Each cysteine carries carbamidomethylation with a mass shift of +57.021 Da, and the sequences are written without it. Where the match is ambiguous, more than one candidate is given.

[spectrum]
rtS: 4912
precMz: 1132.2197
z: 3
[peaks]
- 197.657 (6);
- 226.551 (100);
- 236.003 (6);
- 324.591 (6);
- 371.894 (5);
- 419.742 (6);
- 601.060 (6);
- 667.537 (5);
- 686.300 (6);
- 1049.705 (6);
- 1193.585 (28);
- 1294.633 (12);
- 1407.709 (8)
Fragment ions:
- 1193.59: y10
- 1294.63: y11
- 1407.71: y12
- 686.30: b6
First choice: GFCHLAIGQEAVSVGM[+15.9949]VNTLTPEDNIISSYR
Match confidence: uncertain, 60%

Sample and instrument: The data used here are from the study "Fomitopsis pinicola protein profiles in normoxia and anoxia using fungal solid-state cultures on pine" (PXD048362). Source species: Fomitopsis pinicola. Enzyme: trypsin. Mass spectrometer used: Orbitrap Exploris 480.